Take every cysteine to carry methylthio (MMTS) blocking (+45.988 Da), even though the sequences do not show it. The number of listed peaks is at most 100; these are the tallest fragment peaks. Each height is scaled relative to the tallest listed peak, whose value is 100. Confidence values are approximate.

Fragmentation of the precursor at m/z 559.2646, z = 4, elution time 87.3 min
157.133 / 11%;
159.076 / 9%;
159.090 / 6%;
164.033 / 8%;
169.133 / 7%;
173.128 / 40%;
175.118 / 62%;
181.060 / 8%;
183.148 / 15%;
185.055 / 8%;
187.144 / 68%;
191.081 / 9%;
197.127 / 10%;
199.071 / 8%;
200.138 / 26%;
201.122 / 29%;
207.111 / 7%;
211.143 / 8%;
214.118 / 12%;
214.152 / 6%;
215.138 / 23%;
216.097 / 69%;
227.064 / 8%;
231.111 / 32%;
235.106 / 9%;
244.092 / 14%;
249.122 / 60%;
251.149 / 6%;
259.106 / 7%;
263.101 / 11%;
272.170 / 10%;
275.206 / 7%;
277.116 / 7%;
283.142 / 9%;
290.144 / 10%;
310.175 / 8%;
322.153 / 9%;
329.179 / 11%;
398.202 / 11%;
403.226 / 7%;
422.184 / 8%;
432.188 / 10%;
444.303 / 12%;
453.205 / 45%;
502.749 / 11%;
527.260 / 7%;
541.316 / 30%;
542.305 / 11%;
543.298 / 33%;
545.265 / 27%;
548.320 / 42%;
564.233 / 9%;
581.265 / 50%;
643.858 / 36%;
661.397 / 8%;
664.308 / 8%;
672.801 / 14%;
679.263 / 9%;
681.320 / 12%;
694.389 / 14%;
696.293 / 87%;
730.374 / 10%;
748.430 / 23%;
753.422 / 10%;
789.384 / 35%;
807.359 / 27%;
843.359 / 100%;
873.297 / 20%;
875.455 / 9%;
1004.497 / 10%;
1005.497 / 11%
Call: SQISFYFNNEEEDNNKKK 0.90
Modifications: none; Calculated mass: 2233.0287 Da; Bond coverage: 6 of 17; Neutral mass: 2233.029 Da; Order taken from the database: S1-Q2, S4-F7, N8-E10, E12-K16
Fragment annotation:
* 275.206 = y(2)
* 875.455 = y(7)
* 1004.497 = y(8)
* 502.749 = y(8)^2
* 681.320 = y(11)^2
* 216.097 = b(2)
* 329.179 = b(3)
* 672.801 = y(11)-NH3^2
* 199.071 = b(2)-NH3
* 398.202 = b(4)-H2O
* 545.265 = b(5)-H2O
* 1005.497 = y(8)+i

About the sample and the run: The analysed material came from Saccharomyces cerevisiae. The sample: material: whole cell lysate, affinity pulldown eluate; medium: YPD; time: mid-exponential phase. Digestion: trypsin. The spectra were recorded on Q Exactive.